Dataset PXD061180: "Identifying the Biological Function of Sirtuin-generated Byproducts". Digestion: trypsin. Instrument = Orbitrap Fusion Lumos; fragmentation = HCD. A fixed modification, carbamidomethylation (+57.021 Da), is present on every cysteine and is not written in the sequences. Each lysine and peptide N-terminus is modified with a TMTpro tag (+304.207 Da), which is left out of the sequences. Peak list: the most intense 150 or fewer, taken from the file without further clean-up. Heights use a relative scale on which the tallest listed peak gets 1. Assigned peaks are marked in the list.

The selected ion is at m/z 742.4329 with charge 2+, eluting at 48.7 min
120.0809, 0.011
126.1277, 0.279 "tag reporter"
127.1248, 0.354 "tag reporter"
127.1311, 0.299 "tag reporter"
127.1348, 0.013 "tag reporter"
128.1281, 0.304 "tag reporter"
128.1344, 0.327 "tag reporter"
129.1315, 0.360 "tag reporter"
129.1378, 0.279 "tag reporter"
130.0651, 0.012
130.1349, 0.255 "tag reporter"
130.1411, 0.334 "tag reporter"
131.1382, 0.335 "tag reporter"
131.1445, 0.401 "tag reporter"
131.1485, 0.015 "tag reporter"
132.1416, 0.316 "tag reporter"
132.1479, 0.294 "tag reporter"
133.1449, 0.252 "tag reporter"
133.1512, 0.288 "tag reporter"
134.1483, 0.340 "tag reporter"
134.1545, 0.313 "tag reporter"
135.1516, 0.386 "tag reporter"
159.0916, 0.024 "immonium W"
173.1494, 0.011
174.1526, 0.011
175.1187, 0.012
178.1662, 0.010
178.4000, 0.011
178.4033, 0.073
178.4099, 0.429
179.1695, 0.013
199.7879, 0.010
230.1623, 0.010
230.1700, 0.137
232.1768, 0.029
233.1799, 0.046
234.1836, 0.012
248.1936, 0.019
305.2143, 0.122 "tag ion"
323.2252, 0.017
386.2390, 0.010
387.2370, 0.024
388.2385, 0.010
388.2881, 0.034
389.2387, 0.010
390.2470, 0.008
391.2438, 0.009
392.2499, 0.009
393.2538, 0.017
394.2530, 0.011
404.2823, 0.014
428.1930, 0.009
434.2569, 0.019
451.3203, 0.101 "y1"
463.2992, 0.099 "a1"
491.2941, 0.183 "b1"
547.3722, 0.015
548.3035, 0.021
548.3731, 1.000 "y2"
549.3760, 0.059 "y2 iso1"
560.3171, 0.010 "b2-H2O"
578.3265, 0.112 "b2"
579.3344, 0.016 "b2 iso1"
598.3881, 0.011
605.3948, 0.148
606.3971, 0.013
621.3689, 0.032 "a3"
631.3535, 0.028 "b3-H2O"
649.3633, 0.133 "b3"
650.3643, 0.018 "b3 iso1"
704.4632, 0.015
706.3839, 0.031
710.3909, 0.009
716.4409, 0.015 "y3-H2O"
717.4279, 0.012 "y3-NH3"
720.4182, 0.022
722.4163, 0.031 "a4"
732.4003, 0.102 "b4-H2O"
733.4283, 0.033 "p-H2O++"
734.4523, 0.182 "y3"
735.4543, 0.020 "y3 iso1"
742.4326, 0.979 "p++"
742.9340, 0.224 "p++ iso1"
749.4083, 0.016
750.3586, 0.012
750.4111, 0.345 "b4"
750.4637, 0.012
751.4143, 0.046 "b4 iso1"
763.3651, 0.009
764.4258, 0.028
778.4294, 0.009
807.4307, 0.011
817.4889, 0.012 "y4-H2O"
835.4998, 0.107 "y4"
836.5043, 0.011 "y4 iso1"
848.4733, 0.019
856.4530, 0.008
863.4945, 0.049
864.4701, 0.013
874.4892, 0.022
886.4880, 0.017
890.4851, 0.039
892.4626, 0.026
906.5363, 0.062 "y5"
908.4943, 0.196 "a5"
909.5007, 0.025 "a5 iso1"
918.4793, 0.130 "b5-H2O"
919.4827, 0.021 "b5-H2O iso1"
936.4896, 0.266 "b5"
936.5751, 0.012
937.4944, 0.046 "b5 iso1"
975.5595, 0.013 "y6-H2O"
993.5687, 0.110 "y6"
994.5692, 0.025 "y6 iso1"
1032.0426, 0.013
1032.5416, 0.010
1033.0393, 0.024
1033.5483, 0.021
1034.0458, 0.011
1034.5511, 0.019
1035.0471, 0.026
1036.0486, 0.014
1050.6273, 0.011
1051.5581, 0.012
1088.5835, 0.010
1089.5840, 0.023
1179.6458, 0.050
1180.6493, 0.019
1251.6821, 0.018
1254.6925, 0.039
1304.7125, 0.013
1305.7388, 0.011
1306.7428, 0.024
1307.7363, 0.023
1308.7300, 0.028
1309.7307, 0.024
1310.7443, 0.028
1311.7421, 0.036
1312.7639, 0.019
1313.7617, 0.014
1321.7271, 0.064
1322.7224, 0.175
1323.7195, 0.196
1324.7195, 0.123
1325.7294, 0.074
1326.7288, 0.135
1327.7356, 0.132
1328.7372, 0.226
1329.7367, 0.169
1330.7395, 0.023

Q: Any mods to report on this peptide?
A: Negative.

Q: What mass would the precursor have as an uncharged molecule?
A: Take the m/z, subtract 1.00728, multiply what remains by 2, and you get 1482.851 Da.

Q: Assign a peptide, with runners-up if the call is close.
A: WSATWPK
How sure: almost certain, 99%

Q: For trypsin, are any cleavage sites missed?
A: There are none.